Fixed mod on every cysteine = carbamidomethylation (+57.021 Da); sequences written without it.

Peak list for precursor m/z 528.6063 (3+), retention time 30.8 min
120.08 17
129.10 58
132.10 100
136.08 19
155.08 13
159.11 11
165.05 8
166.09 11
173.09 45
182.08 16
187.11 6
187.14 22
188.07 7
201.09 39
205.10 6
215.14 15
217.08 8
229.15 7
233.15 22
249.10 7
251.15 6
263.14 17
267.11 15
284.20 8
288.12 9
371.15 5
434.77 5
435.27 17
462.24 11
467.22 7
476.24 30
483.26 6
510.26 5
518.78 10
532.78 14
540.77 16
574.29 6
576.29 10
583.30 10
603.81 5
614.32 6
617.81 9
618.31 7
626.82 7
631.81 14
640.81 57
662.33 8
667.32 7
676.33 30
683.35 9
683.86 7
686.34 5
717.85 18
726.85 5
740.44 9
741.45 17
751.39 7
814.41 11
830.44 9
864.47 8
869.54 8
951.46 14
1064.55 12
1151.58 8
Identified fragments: [(132.10, "y1+ +L"), (233.15, "y2+ +T"), (201.09, "b2+ +AE"), (288.12, "b3+ +S"), (686.34, "b7+"), (814.41, "b8+ +Q"), (951.46, "b9+ +H"), (476.24, "b9++"), (1064.55, "b10+ +I"), (532.78, "b10++"), (583.30, "b11++ +T"), (640.81, "b12++ +D"), (676.33, "b13++ +A"), (726.85, "b14++ +T"), (215.14, "y2-H2O+"), (574.29, "b11-H2O++"), (631.81, "b12-H2O++"), (667.32, "b13-H2O++"), (717.85, "b14-H2O++"), (173.09, "a2+"), (217.08, "int ES"), (251.15, "int HI"), (467.22, "int HITD")]
Rank 1: AESGNKVQHITDATL
How sure: very high, 99%
Modified residues: none; Calculated mass: 1582.7951 Da; Mass error: +1.2 ppm; Backbone bonds with an ion: 10 of 14; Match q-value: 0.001; Protein's organism: Homo sapiens

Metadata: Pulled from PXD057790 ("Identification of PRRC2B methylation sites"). organism=Homo sapiens. Recorded for this sample: strain: HEK 293T; extract: chymotrypsin digest. The protease here was chymotrypsin. Fragmentation was carried out by HCD, with Q Exactive as the instrument.